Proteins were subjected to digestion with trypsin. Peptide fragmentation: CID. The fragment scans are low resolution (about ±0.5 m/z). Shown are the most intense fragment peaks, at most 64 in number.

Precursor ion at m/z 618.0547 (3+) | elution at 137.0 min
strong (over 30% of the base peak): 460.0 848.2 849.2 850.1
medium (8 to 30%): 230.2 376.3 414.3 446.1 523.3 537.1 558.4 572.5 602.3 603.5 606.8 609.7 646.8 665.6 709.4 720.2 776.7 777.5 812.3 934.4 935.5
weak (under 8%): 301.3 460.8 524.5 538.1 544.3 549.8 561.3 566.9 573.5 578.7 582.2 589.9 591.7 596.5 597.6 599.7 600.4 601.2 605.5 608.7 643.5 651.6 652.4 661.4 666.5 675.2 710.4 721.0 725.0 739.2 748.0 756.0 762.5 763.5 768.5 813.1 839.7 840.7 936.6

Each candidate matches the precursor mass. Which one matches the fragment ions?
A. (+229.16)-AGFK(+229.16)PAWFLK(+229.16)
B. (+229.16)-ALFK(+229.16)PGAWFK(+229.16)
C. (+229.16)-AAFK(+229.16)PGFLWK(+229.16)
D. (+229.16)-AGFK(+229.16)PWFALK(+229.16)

B
Matched b and y ion counts: 6 for A, 15 for B, 6 for C and 7 for D.

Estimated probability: 0.99
Peak annotations: {"301.3": "b1", "376.3": "y1", "414.3": "b2", "460.0": "b4++", "523.3": "y2", "537.1": "b6++", "561.3": "b3", "572.5": "b7++", "646.8": "y7++", "665.6": "b8++", "709.4": "y3", "710.4": "y3 isotope", "720.2": "y8++", "776.7": "y9++", "934.4": "y6", "935.5": "y6 isotope"}